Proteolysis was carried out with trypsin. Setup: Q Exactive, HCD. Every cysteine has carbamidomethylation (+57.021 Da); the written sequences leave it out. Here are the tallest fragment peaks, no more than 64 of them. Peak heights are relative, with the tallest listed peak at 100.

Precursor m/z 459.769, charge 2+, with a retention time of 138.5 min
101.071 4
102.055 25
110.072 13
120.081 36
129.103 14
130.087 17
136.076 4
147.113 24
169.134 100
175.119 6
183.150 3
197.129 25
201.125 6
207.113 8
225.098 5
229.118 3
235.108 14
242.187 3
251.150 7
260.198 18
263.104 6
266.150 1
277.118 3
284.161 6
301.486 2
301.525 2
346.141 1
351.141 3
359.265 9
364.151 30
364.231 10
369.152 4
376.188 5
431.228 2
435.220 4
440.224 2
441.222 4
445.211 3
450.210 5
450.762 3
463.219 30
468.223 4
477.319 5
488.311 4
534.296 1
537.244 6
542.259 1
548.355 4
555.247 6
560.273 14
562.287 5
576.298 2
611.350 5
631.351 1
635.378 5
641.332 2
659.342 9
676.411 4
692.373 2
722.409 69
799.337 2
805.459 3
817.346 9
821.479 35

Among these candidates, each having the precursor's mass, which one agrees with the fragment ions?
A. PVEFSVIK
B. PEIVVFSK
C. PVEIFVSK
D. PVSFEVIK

D

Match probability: 0.95
Explained peaks:
a2	169.134
y6	722.409
Imm-F	120.081
y7	821.479
internal VSFE	463.219
internal SFE	364.151
Imm-E	102.055
b2	197.129
y1	147.113
y2	260.198
y1-NH3	130.087
b5	560.273
internal SF	235.108
y1-H2O	129.103
b6	659.342
y3	359.265
internal SF-CO	207.113
b3	284.161
internal EV-CO	201.125
y5	635.378
internal FEV	376.188
y4	488.311
precursor-H2O^2	450.762
internal EV	229.118
internal FE	277.118
y2-H2O	242.187
b4	431.228
b6-H2O	641.332
b5-H2O	542.259
internal SFE-H2O	346.141
b3-H2O	266.150
a6	631.351